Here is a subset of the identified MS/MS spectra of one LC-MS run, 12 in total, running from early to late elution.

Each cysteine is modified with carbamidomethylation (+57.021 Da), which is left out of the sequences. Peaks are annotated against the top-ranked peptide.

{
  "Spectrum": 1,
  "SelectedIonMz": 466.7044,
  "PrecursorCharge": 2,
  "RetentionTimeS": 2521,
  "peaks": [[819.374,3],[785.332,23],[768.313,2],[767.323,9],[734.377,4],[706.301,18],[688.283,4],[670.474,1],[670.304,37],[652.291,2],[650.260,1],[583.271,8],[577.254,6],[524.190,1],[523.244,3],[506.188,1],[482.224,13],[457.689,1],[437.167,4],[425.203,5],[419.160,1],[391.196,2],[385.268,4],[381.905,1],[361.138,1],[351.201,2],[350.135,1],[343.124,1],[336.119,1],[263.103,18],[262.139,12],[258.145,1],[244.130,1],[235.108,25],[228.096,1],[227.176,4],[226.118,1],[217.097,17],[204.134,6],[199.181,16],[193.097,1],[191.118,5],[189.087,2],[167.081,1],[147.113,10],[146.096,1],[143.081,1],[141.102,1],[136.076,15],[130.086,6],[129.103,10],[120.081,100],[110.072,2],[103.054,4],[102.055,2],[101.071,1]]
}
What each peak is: 147.113 y1 +K, 262.139 y2 +D, 425.203 y3 +Y, 482.224 y4 +G, 583.271 y5 +T, 670.304 y6 +S, 785.332 y7 +D, 263.103 b2 +FD, 350.135 b3 +S, 129.103 y1-H2O, 130.086 y1-NH3, 244.130 y2-H2O, 652.291 y6-H2O, 767.323 y7-H2O, 235.108 a2, 189.087 int(ST), 336.119 int(GYD), 361.138 int(DSTG), 437.167 int(TGYD), 120.081 F immonium, 136.076 Y immonium
Matches:
  FDSTGYDK (0.99)
Theoretical neutral mass: 931.3923 Da
Share of listed intensity explained: 71%
From protein: Katanin p60 ATPase-containing subunit A1 (KATNA1, O75449)
Stretches of unproven order: none

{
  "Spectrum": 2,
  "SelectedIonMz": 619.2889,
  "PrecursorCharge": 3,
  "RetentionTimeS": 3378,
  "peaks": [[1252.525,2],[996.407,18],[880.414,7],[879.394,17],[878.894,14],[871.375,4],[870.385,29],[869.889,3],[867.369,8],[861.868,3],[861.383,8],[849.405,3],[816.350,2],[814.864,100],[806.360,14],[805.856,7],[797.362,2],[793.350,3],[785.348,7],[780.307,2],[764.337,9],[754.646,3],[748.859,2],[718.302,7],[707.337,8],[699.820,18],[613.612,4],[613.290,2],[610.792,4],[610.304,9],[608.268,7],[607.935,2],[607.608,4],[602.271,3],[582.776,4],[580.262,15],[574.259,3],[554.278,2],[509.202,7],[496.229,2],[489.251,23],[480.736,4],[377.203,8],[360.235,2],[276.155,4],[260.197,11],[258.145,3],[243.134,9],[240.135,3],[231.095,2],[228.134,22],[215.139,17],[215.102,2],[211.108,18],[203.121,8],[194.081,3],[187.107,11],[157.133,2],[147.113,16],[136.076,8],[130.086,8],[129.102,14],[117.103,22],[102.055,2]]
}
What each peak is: 147.113 y1 +K, 276.155 y2 +E, 377.203 y3 +T, 699.820 y11(2+), 764.337 y12(2+) +E, 814.864 y13(2+) +T, 878.894 y14(2+) +Q, 228.134 b2 +VQ, 129.102 y1-H2O, 130.086 y1-NH3, 258.145 y2-H2O, 805.856 y13-H2O(2+), 869.889 y14-H2O(2+), 870.385 y14-NH3(2+), 211.108 b2-NH3, 613.612 precursor-NH3(3+), 231.095 int(TE), 102.055 E immonium, 136.076 Y immonium, 806.360 y13-H2O(2+) iso1, 879.394 y14(2+) iso1
Matches:
  VQTEGRLYECNETEK (0.99)
Theoretical neutral mass: 1854.8418 Da
Share of listed intensity explained: 54%
From protein: Zinc finger protein 616 (ZNF616, Q08AN1)
Stretches of unproven order: G5-E12

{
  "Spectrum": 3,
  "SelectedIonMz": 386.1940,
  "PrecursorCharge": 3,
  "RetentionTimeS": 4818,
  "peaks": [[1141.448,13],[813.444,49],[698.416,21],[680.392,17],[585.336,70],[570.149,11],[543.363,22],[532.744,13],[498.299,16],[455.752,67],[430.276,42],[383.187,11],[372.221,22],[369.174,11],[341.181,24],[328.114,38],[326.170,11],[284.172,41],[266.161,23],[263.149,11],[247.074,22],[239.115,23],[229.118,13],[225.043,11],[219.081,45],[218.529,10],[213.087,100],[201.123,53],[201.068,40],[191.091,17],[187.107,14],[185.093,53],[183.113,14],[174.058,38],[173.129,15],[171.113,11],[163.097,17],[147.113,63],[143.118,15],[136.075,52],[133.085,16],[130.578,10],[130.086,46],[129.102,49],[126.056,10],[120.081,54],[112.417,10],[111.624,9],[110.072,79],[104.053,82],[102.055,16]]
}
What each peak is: 147.113 y1 +K, 284.172 y2 +H, 498.299 y4 +LT, 585.336 y5 +S, 698.416 y6 +L, 813.444 y7 +D, 455.752 y8(2+) +P, 247.074 b2 +MD, 129.102 y1-H2O, 130.086 y1-NH3, 266.161 y2-H2O, 219.081 a2, 326.170 int(PDL), 328.114 int(DPD), 104.053 M immonium, 110.072 H immonium
Matches:
  MDPDLSLTHK (0.99)
Theoretical neutral mass: 1155.5594 Da
Share of listed intensity explained: 47%
From protein: Chromodomain-helicase-DNA-binding protein 1 (CHD1, O14646)
Stretches of unproven order: M1-D2, L7-T8

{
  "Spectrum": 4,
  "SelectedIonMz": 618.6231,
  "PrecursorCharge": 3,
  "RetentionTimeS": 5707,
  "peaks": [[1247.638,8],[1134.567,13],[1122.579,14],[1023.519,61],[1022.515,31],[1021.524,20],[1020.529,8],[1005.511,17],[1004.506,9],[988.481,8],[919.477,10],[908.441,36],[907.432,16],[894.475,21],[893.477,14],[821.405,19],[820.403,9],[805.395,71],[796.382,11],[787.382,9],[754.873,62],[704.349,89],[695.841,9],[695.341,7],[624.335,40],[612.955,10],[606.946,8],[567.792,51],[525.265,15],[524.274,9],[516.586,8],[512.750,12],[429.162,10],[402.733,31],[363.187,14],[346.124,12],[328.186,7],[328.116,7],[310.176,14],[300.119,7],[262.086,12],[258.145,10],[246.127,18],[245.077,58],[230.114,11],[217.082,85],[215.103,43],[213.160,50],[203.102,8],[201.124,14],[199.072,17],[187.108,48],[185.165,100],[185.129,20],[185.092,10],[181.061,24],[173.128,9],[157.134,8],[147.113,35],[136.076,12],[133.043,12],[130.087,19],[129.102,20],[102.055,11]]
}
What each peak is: 147.113 y1 +K, 363.187 y3 +SE, 402.733 y7(2+), 919.477 y8 +D, 524.274 y9(2+) +Q, 1134.567 y10 +S, 567.792 y10(2+), 624.335 y11(2+) +I, 704.349 y12(2+) +C, 754.873 y13(2+) +T, 805.395 y14(2+) +T, 245.077 b2 +DE, 346.124 b3 +T, 129.102 y1-H2O, 130.087 y1-NH3, 258.145 y2-H2O, 695.341 y12-H2O(2+), 695.841 y12-NH3(2+), 796.382 y14-H2O(2+), 328.116 b3-H2O, 429.162 b4-H2O, 217.082 a2, 157.134 int(AL-CO), 173.128 int(IS-CO), 185.092 int(TT-H2O), 185.129 int(AL), 201.124 int(IS), 203.102 int(TT), 262.086 int(TC), 102.055 E immonium, 133.043 C(cam) immonium
Matches:
  DETTCISQDTRALSEK (0.99)
Theoretical neutral mass: 1852.8473 Da
Share of listed intensity explained: 52%
From protein: DIS3-like exonuclease 2 (DIS3L2, Q8IYB7)
Stretches of unproven order: D1-E2, T10-L13, S14-E15

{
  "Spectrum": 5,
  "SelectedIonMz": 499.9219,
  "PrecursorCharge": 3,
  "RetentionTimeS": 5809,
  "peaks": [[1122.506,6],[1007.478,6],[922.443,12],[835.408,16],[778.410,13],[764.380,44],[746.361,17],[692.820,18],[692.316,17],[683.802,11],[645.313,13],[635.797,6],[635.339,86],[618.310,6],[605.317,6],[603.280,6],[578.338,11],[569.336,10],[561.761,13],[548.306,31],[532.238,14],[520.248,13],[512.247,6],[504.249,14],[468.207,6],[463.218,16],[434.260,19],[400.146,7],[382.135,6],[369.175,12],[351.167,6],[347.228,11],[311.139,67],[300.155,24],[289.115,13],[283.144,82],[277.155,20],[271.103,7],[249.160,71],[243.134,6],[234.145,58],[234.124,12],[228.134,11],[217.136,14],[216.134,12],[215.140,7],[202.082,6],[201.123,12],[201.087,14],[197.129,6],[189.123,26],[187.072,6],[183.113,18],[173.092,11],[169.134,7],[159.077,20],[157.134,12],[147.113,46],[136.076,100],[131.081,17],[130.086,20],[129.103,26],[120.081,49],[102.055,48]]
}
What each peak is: 147.113 y1 +K, 234.145 y2 +S, 347.228 y3 +I, 434.260 y4 +S, 548.306 y5 +N, 635.339 y6 +S, 764.380 y7 +E, 835.408 y8 +A, 922.443 y9 +S, 277.155 b2 +YI, 463.218 b4 +EG, 129.103 y1-H2O, 130.086 y1-NH3, 216.134 y2-H2O, 618.310 y6-NH3, 746.361 y7-H2O, 249.160 a2, 131.081 int(SA-CO), 159.077 int(SA), 173.092 int(AE-CO), 183.113 int(LS-H2O), 187.072 int(EG), 201.087 int(AE), 201.123 int(LS), 202.082 int(SN), 215.140 int(IE-CO), 243.134 int(IE), 271.103 int(SNS-H2O), 289.115 int(SNS), 300.155 int(IEG), 102.055 E immonium, 136.076 Y immonium
Matches:
  YIEGLSAESNSISK (0.99)
Theoretical neutral mass: 1496.7359 Da
Share of listed intensity explained: 62%
From protein: Protein polybromo-1 (PBRM1, Q86U86)
Stretches of unproven order: Y1-I2, E3-G4

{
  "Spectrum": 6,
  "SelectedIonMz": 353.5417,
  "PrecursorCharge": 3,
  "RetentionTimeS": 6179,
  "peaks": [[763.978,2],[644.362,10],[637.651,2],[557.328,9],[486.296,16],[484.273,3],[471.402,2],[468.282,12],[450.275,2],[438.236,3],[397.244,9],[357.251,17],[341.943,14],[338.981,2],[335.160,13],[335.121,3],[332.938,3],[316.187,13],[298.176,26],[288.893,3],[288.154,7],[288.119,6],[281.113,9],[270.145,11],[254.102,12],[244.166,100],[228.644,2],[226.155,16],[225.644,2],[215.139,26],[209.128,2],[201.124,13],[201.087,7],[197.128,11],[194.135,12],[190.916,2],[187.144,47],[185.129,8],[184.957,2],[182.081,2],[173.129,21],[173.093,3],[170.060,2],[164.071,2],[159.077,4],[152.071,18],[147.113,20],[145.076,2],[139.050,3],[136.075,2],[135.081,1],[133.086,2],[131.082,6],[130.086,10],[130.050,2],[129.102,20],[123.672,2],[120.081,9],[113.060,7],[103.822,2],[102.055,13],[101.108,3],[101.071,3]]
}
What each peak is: 147.113 y1 +K, 244.166 y2 +P, 357.251 y3 +L, 486.296 y4 +E, 557.328 y5 +A, 644.362 y6 +S, 215.139 b2 +TI, 316.187 b3 +T, 129.102 y1-H2O, 130.086 y1-NH3, 226.155 y2-H2O, 468.282 y4-H2O, 197.128 b2-H2O, 298.176 b3-H2O, 397.244 b4-H2O, 484.273 b5-H2O, 187.144 a2, 131.082 int(SA-CO), 159.077 int(SA), 173.093 int(AE-CO), 173.129 int(TV-CO), 201.087 int(AE), 201.124 int(TV), 270.145 int(TVS-H2O), 288.119 int(SAE), 288.154 int(TVS), 101.108 K immonium, 102.055 E immonium
Matches:
  TITVSAELPK (0.99)
Theoretical neutral mass: 1057.6019 Da
Share of listed intensity explained: 74%
From protein: Cell adhesion molecule CEACAM5 (CEACAM5, P06731)
Stretches of unproven order: T1-I2

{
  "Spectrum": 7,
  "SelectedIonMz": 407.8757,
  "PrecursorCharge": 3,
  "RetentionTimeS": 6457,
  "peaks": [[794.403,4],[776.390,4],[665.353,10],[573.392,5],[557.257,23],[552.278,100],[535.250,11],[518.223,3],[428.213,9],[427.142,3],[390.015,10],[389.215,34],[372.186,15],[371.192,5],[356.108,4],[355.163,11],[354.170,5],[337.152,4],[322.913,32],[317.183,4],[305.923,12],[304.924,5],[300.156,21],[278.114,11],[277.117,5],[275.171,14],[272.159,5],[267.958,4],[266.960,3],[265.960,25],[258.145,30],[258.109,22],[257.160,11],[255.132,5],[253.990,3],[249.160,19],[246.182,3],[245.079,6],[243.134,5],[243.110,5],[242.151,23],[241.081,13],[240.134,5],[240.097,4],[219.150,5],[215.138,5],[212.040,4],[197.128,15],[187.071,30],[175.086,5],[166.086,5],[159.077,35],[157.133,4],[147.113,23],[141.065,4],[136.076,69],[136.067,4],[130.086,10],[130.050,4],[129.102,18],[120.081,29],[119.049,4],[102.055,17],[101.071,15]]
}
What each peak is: 147.113 y1 +K, 275.171 y2 +Q, 389.215 y3 +N, 552.278 y4 +Y, 794.403 y6 +EI, 187.071 b2 +DA, 300.156 b3 +L, 428.213 b4 +Q, 557.257 b5 +E, 129.102 y1-H2O, 130.086 y1-NH3, 257.160 y2-H2O, 258.145 y2-NH3, 372.186 y3-NH3, 535.250 y4-NH3, 776.390 y6-H2O, 159.077 a2, 272.159 a3, 215.138 int(EI-CO), 240.097 int(QE-H2O), 242.151 int(LQ), 243.110 int(NQ), 243.134 int(EI), 258.109 int(QE), 278.114 int(YN), 371.192 int(LQE), 101.071 Q immonium, 102.055 E immonium, 136.076 Y immonium
Matches:
  DALQEIYNQK (0.99)
Theoretical neutral mass: 1220.6037 Da
Share of listed intensity explained: 67%
From protein: 1-acyl-sn-glycerol-3-phosphate acyltransferase gamma (AGPAT3, Q9NRZ7)
Stretches of unproven order: D1-A2

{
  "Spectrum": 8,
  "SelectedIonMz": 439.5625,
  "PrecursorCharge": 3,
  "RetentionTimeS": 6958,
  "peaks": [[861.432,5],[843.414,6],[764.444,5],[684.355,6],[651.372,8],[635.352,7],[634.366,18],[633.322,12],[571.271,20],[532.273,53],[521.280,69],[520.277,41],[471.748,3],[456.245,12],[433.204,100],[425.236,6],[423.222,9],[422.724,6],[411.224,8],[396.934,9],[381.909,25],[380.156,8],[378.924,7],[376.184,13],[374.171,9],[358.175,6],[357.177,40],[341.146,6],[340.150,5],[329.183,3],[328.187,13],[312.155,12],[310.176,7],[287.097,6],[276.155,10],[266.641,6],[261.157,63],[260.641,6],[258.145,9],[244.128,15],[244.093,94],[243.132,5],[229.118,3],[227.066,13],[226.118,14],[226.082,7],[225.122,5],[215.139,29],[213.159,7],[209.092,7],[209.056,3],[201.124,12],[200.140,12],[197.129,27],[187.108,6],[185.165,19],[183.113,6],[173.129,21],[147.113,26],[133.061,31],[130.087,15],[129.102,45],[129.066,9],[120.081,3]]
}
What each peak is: 147.113 y1 +K, 261.157 y2 +N, 376.184 y3 +N(+0.98), 433.204 y4 +G, 532.273 y5 +V, 266.641 y5(2+), 633.322 y6 +T, 861.432 y8 +DL, 244.093 b2 +DQ, 357.177 b3 +I, 456.245 b4 +V, 571.271 b5 +D, 684.355 b6 +L, 129.102 y1-H2O, 130.087 y1-NH3, 244.128 y2-NH3, 358.175 y3-H2O, 843.414 y8-H2O, 471.748 y9-H2O(2+), 226.082 b2-H2O, 227.066 b2-NH3, 340.150 b3-NH3, 329.183 a3, 173.129 int(TV-CO), 183.113 int(TV-H2O), 185.165 int(IV-CO), 197.129 int(LT-H2O), 201.124 int(TV), 213.159 int(IV), 215.139 int(LT), 229.118 int(DL), 258.145 int(TVG), 287.097 int(GN(+0.98)N), 328.187 int(IVD)
Matches:
  DQIVDLTVGN(+0.98)NK (0.95)
Theoretical neutral mass: 1315.6620 Da
Share of listed intensity explained: 66%
From protein: Keratin, type I cytoskeletal 9 (KRT9, P35527)
Stretches of unproven order: D1-Q2

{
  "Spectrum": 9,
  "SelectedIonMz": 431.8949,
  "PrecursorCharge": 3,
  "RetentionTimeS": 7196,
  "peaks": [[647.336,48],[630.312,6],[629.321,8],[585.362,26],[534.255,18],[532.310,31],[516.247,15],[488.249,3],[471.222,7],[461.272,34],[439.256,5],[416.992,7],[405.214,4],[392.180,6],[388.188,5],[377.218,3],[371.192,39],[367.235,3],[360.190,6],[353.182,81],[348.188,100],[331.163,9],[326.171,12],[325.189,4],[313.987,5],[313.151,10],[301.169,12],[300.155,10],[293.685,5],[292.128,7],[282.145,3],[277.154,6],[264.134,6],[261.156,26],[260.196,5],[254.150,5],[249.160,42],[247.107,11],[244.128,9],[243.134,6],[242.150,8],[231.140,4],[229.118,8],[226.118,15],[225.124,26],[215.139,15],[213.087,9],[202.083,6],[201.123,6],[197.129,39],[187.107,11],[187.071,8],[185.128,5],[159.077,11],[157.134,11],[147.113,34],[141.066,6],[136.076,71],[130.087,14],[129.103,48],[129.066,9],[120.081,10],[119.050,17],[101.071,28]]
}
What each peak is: 147.113 y1 +K, 261.156 y2 +N, 348.188 y3 +S, 461.272 y4 +I, 231.140 y4(2+), 532.310 y5 +A, 243.134 b2 +EL, 371.192 b3 +Q, 534.255 b4 +Y, 647.336 b5 +I, 129.103 y1-H2O, 130.087 y1-NH3, 244.128 y2-NH3, 331.163 y3-NH3, 225.124 b2-H2O, 353.182 b3-H2O, 516.247 b4-H2O, 630.312 b5-NH3, 215.139 a2, 157.134 int(AI-CO), 159.077 int(DA-CO), 185.128 int(AI), 187.071 int(DA), 201.123 int(IS), 202.083 int(SN), 229.118 int(ID), 242.150 int(LQ), 249.160 int(YI-CO), 264.134 int(QY-CO), 277.154 int(YI), 292.128 int(QY), 300.155 int(IDA), 392.180 int(YID), 405.214 int(LQY), 101.071 Q immonium, 136.076 Y immonium
Matches:
  ELQYIDAISNK (0.99)
Theoretical neutral mass: 1292.6612 Da
Share of listed intensity explained: 76%
From protein: BAR/IMD domain-containing adapter protein 2 (BAIAP2, Q9UQB8)
Stretches of unproven order: E1-L2

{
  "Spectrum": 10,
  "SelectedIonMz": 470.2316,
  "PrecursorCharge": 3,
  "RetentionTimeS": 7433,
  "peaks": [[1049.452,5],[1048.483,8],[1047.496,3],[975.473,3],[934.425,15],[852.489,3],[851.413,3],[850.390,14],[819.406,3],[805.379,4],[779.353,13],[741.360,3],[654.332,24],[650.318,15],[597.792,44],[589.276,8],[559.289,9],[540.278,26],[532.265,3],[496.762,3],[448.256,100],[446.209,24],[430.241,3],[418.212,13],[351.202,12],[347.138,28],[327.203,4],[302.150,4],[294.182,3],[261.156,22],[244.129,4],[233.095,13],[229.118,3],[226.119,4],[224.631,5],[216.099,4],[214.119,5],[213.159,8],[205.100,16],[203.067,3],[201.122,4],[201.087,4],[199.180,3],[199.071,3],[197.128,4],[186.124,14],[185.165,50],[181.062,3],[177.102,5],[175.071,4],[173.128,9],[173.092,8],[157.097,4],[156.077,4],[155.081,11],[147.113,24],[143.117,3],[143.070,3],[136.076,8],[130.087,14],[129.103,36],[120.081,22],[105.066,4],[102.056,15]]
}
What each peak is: 147.113 y1 +K, 294.182 y2 +F, 351.202 y3 +G, 448.256 y4 +P, 224.631 y4(2+), 650.318 y6 +SD, 779.353 y7 +E, 850.390 y8 +A, 233.095 b2 +TM, 347.138 b3 +N, 446.209 b4 +V, 559.289 b5 +L, 129.103 y1-H2O, 130.087 y1-NH3, 430.241 y4-H2O, 741.360 b7-H2O, 205.100 a2, 418.212 a4, 155.081 int(PG), 173.092 int(AE-CO), 175.071 int(SD-CO), 185.165 int(VL-CO), 186.124 int(NV-CO), 201.087 int(AE), 203.067 int(SD), 213.159 int(VL), 214.119 int(NV), 302.150 int(PGF), 327.203 int(NVL), 102.056 E immonium, 120.081 F immonium
Matches:
  TMNVLAESDPGFK (0.99)
Theoretical neutral mass: 1407.6704 Da
Share of listed intensity explained: 67%
From protein: Protein NOXP20 (FAM114A1, Q8IWE2)
Stretches of unproven order: T1-M2, S8-D9

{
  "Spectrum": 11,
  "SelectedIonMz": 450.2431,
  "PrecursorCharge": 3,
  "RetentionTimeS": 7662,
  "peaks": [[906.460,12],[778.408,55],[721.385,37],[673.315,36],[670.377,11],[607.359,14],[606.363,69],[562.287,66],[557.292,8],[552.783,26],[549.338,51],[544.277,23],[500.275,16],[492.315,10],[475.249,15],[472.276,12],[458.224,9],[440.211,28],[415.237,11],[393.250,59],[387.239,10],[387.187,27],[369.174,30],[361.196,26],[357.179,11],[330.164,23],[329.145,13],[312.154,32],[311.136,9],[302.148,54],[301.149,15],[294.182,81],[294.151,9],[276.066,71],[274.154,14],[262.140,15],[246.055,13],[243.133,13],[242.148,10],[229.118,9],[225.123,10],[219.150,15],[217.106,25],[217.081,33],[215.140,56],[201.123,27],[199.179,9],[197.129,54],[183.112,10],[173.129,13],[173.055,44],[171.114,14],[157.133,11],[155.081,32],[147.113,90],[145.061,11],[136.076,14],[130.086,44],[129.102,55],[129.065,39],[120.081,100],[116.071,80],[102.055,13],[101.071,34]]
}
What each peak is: 147.113 y1 +K, 294.182 y2 +F, 393.250 y3 +V, 197.129 y3(2+), 492.315 y4 +V, 549.338 y5 +G, 606.363 y6 +G, 721.385 y7 +N(+0.98), 361.196 y7(2+), 778.408 y8 +G, 906.460 y10 +GA, 201.123 b2 +IS, 330.164 b3 +E, 500.275 b5 +LG, 129.102 y1-H2O, 130.086 y1-NH3, 183.112 b2-H2O, 312.154 b3-H2O, 173.129 a2, 472.276 a5, 101.071 int(GA-CO), 129.065 int(GA), 145.061 int(GN(+0.98)-CO), 171.114 int(LG), 173.055 int(GN(+0.98)), 215.140 int(EL-CO), 217.081 int(SE), 225.123 int(EL-H2O), 242.148 int(LGA), 243.133 int(EL), 329.145 int(N(+0.98)GGV), 387.187 int(SELG), 102.055 E immonium, 120.081 F immonium
Matches:
  ISELGAGN(+0.98)GGVVFK (0.99)
Theoretical neutral mass: 1347.7034 Da
Share of listed intensity explained: 63%
From protein: Dual specificity mitogen-activated protein kinase kinase 1 (MAP2K1, Q02750)
Stretches of unproven order: I1-S2

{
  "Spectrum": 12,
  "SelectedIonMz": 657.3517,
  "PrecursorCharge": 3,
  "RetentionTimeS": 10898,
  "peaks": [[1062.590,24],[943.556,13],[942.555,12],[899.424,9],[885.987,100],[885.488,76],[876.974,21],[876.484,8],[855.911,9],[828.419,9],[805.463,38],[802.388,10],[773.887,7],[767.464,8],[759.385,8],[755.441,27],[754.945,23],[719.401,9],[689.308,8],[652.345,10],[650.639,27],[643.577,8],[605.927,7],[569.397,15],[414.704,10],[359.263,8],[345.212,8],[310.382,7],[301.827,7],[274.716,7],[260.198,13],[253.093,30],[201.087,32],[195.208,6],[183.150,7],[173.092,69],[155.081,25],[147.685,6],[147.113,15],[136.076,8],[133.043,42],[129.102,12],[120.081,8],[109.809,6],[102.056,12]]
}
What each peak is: 147.113 y1 +K, 260.198 y2 +L, 359.263 y3 +V, 569.397 y5 +PL, 942.555 y9, 754.945 y14(2+), 805.463 y15(2+) +T, 885.488 y16(2+) +C, 201.087 b2 +AE, 689.308 b6, 802.388 b7 +L, 899.424 b8 +P, 855.911 b16(2+), 129.102 y1-H2O, 767.464 y7-NH3, 876.484 y16-H2O(2+), 876.974 y16-NH3(2+), 173.092 a2, 102.056 E immonium, 133.043 C(cam) immonium, 755.441 y14(2+) iso1, 885.987 y16(2+) iso1, 943.556 y9 iso1
Matches:
  AECTARLPEASQSPLVLK (0.99)
Theoretical neutral mass: 1969.0303 Da
Share of listed intensity explained: 70%
From protein: Metastasis-associated protein MTA1 (MTA1, Q13330)
Stretches of unproven order: A1-E2, A5-R6, A10-S13, P14-L15

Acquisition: The sample originates from Homo sapiens. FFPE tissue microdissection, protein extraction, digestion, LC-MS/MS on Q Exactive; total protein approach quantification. Conditions of this sample: material: colorectal tissue, microdissected cells (FFPE); clinical group: cancer. Digestion enzyme: trypsin. Fragmentation | HCD.